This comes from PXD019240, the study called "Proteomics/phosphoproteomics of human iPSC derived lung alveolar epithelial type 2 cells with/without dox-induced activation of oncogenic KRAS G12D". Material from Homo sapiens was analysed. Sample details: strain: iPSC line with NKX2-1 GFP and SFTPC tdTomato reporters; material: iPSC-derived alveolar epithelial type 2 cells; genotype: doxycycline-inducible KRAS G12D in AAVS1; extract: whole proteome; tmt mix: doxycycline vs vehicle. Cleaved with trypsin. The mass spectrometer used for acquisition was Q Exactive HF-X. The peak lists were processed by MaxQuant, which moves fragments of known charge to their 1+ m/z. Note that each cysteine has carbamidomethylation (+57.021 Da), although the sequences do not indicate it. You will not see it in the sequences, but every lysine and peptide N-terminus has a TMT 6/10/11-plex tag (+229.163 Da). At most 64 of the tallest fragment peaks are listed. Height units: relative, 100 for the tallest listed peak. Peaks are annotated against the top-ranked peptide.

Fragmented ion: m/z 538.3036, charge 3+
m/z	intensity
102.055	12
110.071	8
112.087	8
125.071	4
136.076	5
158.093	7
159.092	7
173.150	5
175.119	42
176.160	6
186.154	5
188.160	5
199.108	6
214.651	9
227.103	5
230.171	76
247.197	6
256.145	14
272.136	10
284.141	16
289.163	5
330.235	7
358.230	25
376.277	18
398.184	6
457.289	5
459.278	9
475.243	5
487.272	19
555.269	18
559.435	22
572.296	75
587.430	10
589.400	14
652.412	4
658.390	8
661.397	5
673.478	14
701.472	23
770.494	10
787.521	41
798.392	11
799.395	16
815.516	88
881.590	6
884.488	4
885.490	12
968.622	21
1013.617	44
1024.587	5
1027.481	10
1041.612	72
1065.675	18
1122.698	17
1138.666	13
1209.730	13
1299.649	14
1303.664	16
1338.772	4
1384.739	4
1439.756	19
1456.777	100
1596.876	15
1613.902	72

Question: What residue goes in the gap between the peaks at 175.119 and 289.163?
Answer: Gap 114.044: asparagine (N), residue mass 114.043.

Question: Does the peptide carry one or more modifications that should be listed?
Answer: No, none.

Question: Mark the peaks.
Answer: 175.119 (y1), 289.163 (y2), 475.243 (y3), 572.296 (y4), 798.392 (y6), 587.430 (b1), 701.472 (b2), 815.516 (b3), 1041.612 (b5), 1138.666 (b6), 158.093 (y1-NH3), 272.136 (y2-NH3), 555.269 (y4-NH3), 1024.587 (b5-NH3), 559.435 (a1), 673.478 (a2), 787.521 (a3), 1013.617 (a5), 398.184 (int PWN), 102.055 (imm. E), 112.087 (imm. R-NH3), 159.092 (imm. W), 230.171 (whole tag)

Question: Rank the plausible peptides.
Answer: KNNPEPWNR 99%

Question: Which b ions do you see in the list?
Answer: b1, b2, b3, b5 and b6.

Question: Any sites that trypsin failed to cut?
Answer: The chain stayed uncut after K1, which makes 1.

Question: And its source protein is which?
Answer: NADH dehydrogenase [ubiquinone] 1 alpha subcomplex subunit 4-like 2 (NDUFA4L2, Q9NRX3), residues 53 to 61.

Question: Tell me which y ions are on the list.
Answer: y1, y2, y3, y4 and y6.